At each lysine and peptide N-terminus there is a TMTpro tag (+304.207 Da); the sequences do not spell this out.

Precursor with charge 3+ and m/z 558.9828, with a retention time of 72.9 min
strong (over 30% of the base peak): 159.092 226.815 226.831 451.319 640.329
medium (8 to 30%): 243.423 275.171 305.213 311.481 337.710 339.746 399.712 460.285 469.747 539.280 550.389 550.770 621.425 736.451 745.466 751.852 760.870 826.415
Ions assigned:
y1 451.32
y2 550.39
y3 621.43
y4 736.45
b2 539.28
b3 640.33
b4 826.42
W immonium 159.09
cleaved tag 305.21
Suggested sequence: SM[+15.9949]TWLDAVK
Probability: 99%
Other contenders: n/a
Modified residues: oxidation on M2; Precursor error: -2.5 ppm; Share of listed intensity explained: 45%; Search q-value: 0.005; From protein: Xanthine dehydrogenase, C-terminal subunit (xdhB, Q6MJY2); Precursor neutral mass: 1673.927 Da; Order taken from the database: S1-M2

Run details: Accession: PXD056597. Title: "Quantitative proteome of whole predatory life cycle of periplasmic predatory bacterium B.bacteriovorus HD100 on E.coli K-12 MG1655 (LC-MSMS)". Sample: Bdellovibrio bacteriovorus HD100. Sample conditions: strain: HD100 and K-12 MG1655; material: cell pellet; genotype: wild type; medium: Ca/HEPES buffer. Digestion was done with trypsin. Acquisition instrument: Orbitrap Fusion Lumos.